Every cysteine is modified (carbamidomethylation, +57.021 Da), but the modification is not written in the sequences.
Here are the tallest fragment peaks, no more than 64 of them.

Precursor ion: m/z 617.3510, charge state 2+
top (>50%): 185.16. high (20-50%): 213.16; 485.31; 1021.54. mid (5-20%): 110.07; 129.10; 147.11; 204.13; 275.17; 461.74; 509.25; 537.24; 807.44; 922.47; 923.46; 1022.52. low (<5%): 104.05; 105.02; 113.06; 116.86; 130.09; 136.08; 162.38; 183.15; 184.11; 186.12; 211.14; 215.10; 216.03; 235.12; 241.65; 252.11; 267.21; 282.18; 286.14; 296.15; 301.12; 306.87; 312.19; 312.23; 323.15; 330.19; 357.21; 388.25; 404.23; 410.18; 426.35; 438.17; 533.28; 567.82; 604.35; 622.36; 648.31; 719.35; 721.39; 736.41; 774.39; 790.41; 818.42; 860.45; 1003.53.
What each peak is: immonium H 110.07, y1-H2O 129.10, y1-NH3 130.09, y1 147.11, int(PL-CO) 183.15, a2 185.16, y2-H2O 186.12, y2 204.13, int(PL) 211.14, b2 213.16, int(VD) 215.10, int(HP) 235.12, int(NH) 252.11, y3 275.17, int(PLA) 282.18, int(VDA) 286.14, b3 312.23, int(ANH) 323.15, y4 388.25, y8²⁺ 404.23, int(DANH) 438.17, y9²⁺ 461.74, y5 485.31, y11²⁺ 567.82, y6 622.36, y7 736.41, y8 807.44, y9 922.47, y10-H2O 1003.53, y10 1021.54
Peptide call: VIVDANHPLAGK
Posterior probability: 99%
PTMs: none
Elemental formula: C55H92N16O16
Error: -0.2 ppm
Bond coverage: 11 of 11
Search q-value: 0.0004

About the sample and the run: Proteins were proteolysed with trypsin. Spectra from Q Exactive. Fragments with a clear isotope pattern were recalculated as singly charged ions.